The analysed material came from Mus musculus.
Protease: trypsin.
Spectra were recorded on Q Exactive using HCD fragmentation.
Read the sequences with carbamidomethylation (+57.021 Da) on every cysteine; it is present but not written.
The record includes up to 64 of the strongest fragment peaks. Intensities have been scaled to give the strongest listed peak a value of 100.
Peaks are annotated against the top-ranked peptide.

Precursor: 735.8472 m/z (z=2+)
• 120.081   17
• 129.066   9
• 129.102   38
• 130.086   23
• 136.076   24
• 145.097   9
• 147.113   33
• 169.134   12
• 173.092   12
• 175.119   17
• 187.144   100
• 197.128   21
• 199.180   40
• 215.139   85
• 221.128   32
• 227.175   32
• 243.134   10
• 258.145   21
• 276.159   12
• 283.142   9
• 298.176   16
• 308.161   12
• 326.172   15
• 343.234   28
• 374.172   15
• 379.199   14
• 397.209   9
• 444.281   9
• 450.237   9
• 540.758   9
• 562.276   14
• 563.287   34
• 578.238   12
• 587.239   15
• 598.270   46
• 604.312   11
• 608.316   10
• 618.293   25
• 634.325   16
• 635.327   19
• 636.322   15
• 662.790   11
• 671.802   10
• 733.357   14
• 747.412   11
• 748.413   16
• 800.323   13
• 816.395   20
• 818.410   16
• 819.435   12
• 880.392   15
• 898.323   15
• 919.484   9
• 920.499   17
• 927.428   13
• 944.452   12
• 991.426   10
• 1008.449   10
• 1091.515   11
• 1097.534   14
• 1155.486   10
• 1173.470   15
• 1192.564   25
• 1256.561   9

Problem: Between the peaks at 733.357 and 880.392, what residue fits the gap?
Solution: Gap of 147.035 observed, consistent with residue mass 147.035 for methionine (M) with oxidation.

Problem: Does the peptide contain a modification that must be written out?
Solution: Yes, it carries oxidation on M6.

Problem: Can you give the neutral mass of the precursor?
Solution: Mass (neutral) 1469.680 Da, computed as (m/z − 1.00728) × 2.

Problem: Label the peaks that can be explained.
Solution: 120.081 [immonium F]; 129.102 [y1-H2O]; 130.086 [y1-NH3]; 147.113 [y1]; 187.144 [a2]; 197.128 [b2-H2O]; 215.139 [b2]; 298.176 [b3-H2O]; 343.234 [y3]; 444.281 [y4]; 604.312 [y5]; 733.357 [y6]; 816.395 [y7-CH4SO]; 880.392 [y7]; 944.452 [y8-CH4SO]; 991.426 [y8-NH3]; 1008.449 [y8]; 1091.515 [y9-CH4SO]; 1192.564 [y10-CH4SO]; 1256.561 [y10]

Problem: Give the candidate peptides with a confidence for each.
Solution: TITFQM(+15.99)ECTPVK, highly likely

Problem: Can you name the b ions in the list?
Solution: b2.

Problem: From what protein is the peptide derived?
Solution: Protein-glutamine gamma-glutamyltransferase 4 (Tgm4, Q8BZH1), residues 631 to 642.

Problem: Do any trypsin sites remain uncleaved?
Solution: No missed cleavages.

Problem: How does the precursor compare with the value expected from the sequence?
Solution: Using the theoretical m/z of 735.8520, one obtains an error of -6.5 ppm.